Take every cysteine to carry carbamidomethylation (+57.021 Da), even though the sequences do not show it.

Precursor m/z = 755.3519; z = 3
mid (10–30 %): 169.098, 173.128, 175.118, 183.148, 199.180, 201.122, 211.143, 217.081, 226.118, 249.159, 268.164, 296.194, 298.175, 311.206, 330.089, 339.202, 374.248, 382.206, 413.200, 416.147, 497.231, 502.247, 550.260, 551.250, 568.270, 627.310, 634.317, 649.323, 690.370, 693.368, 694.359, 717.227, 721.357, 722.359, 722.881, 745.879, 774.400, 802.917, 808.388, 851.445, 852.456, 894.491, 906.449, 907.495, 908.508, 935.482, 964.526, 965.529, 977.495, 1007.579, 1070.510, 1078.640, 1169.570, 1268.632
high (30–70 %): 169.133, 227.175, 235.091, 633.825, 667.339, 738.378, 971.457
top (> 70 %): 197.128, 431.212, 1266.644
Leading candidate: CWTDN(-nh3)GPALPVVYDFGDARK, probability 70%
Identified fragments:
226.118 internal GPA
296.194 internal PVV
339.202 internal GPAL
374.248 y3
633.825 y11^2
690.370 y12^2
693.368 y6
717.227 b6
721.357 internal PVVYDF
774.400 y14^2
802.917 y15^2
808.388 y7
851.445 y16^2
971.457 y8
1070.510 y9
1266.644 y11

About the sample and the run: organism=Mus musculus. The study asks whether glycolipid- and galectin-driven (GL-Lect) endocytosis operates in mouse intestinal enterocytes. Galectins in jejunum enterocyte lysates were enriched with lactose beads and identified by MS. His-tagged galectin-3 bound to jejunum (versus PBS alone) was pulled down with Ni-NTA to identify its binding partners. Sample conditions: strain: C57BL/6; material: jejunum enterocytes. Digestion enzyme: trypsin. Precursors were fragmented using HCD.